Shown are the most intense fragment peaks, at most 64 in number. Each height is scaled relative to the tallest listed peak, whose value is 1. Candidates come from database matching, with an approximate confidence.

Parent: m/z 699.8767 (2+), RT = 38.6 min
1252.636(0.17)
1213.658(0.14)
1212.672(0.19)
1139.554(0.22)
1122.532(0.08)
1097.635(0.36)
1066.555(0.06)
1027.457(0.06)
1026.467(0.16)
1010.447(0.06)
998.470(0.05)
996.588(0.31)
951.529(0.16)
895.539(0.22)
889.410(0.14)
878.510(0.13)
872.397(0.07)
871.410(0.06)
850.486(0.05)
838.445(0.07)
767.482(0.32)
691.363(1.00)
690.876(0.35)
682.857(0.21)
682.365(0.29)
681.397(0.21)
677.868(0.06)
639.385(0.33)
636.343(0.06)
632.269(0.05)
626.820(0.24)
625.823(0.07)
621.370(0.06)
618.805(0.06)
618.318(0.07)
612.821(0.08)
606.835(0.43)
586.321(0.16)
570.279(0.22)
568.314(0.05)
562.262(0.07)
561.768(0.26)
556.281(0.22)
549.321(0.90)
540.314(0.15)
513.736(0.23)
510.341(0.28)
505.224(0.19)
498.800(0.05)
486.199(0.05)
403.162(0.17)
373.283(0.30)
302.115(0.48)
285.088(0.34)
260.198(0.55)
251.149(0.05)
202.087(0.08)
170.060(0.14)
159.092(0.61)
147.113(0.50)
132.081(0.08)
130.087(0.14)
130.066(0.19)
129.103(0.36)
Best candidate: WDTTQKEHLLK
P(correct): 99%
Molecular formula: C63H99N17O19
Theoretical neutral mass: 1397.7303 Da
Share of listed intensity explained: 77%
Cleavages seen: 10 of 10
Protein's organism: Homo sapiens
Stretches of unproven order: none
Assigned peaks:
  147.113 y(1)
  260.198 y(2)
  373.283 y(3)
  510.341 y(4)
  639.385 y(5)
  767.482 y(6)
  895.539 y(7)
  996.588 y(8)
  498.800 y(8)++
  1097.635 y(9)
  549.321 y(9)++
  1212.672 y(10)
  606.835 y(10)++
  302.115 b(2)
  403.162 b(3)
  632.269 b(5)
  889.410 b(7)
  1026.467 b(8)
  513.736 b(8)++
  1139.554 b(9)
  570.279 b(9)++
  1252.636 b(10)
  626.820 b(10)++
  129.103 y(1)-H2O
  130.087 y(1)-NH3
  621.370 y(5)-H2O
  878.510 y(7)-NH3
  540.314 y(9)-H2O++
  486.199 b(4)-H2O
  505.224 b(8)-NH3++
  1122.532 b(9)-NH3
  561.768 b(9)-NH3++
  998.470 a(8)
  690.876 prec-H2O++
  691.363 prec-NH3++
  251.149 int. HL
  159.092 immonium W

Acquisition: organism=Homo sapiens. Fragmentation was done with HCD.